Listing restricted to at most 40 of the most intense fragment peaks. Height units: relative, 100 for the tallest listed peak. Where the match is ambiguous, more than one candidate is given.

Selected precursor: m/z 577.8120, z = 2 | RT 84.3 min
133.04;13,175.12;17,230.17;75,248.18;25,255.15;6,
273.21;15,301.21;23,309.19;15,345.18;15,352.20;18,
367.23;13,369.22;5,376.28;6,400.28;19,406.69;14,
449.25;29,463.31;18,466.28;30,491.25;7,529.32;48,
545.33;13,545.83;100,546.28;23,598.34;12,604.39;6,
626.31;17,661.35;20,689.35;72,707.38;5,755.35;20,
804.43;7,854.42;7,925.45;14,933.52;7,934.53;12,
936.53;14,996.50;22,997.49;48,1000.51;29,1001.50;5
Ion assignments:
175.12: y1 +R
369.22: y3 +PP
466.28: y4 +P
626.31: y5 +C(cam)
755.35: y6 +E
854.42: y7 +V
301.21: b1 +(tmt)-A
400.28: b2 +V
529.32: b3 +E
689.35: b4 +C(cam)
255.15: y2-17
352.20: y3-17
449.25: y4-17
273.21: a1
661.35: a4
133.04: immonium C(cam)
230.17: intact tag
Putative peptide: (tmt)-AVEC(cam)PPPR - 0.99
Elemental formula: C47[13C]4H84N13[15N]O14S; Bonds covered: 6 of 7; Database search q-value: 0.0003; Organism: Homo sapiens; Order taken from the database: none

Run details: The sample was prepared from Homo sapiens. Recorded for this sample: material: lung tissue; clinical group: never-smoker lung adenocarcinoma without EGFR or ALK alteration; extract: tryptic peptides, high-pH reversed-phase fraction, global proteome; fraction: 21. The sample was digested using trypsin. The instrument in this experiment was Q Exactive; ions were fragmented by HCD.